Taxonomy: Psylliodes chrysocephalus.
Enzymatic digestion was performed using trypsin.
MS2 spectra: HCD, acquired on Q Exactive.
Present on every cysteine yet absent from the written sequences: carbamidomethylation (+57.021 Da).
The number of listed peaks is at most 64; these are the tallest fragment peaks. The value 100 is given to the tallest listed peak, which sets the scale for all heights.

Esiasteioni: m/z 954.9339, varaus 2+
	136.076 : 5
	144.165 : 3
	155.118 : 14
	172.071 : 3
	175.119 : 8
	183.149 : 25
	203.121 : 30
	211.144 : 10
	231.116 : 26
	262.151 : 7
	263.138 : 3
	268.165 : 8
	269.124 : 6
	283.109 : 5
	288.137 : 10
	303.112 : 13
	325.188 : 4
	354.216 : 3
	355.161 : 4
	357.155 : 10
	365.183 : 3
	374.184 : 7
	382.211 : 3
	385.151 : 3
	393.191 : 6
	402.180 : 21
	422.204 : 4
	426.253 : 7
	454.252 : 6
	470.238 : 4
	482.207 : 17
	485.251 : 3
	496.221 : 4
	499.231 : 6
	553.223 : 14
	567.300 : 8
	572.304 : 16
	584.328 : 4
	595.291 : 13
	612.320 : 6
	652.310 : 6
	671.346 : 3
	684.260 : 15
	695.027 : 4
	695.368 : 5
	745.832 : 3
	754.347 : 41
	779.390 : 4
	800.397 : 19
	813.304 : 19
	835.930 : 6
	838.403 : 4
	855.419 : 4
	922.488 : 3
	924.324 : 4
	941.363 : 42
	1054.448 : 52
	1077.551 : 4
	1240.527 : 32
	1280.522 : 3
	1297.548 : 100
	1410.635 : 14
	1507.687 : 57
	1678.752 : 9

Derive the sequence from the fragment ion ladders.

For precursor m/z 954.9339 and charge 2+: neutral mass 1907.853 Da.

Reading from the C-terminal end, the y series starts at water plus a proton (19.018):
y1 175.119: +156.101 = R
y2 262.151: +87.032 = S
y3 393.191: +131.040 = M
y4 553.223: +160.032 = C(+57.02)
y5 684.260: +131.037 = M
y6 813.304: +129.044 = E
y7 941.363: +128.059 = Q
y8 1054.448: +113.085 = L/I
y9 1240.527: +186.079 = W
y10 1297.548: +57.021 = G
y11 1410.635: +113.087 = L/I
y12 1507.687: +97.052 = P
y14 1678.752: +171.065 = a gap (could be G + N, in either order)
Last y ion to whole peptide (MH+): 230.11 = a gap (could be E + T, or M + V, in either order)

b ions: N-terminus first, starting mass one proton (1.007):
b2 231.116: +230.109 = a gap (could be E + T, or M + V, in either order)
b3 288.137: +57.021 = G
b4 402.180: +114.043 = N
b5 499.231: +97.051 = P
b6 612.320: +113.089 = L/I
b8 855.419: +243.099 = a gap (could be D + Q, or E + N, or G + W, in either order)

What the steps support is <gap 230.109>GNPLGWLQEMCMSR; they leave the rest open. L stands for leucine or isoleucine, which have the same mass.

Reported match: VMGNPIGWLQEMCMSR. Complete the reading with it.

VM accounts for the 230.109 gap (calc. 230.109).
The peptide's calculated mass is 1907.851 Da.

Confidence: 99%
Fragment matches: 172.071 int(GN); 175.119 y(1); 183.149 int(PI-CO); 203.121 a(2); 211.144 int(PI); 231.116 b(2); 262.151 y(2); 268.165 int(PIG); 269.124 int(GNP); 288.137 b(3); 303.112 int(MGN); 325.188 int(NPI); 374.184 a(4); 382.211 int(GNPI); 385.151 b(4)-NH3; 393.191 y(3); 402.180 b(4); 482.207 b(5)-NH3; 485.251 int(GWLQ); 499.231 b(5); 553.223 y(4); 595.291 b(6)-NH3; 612.320 b(6); 652.310 b(7)-NH3; 684.260 y(5); 745.832 y(12)-NH3^2; 754.347 y(12)^2; 813.304 y(6); 855.419 b(8); 941.363 y(7); 1054.448 y(8); 1240.527 y(9); 1280.522 y(10)-NH3; 1297.548 y(10); 1410.635 y(11); 1507.687 y(12); 1678.752 y(14)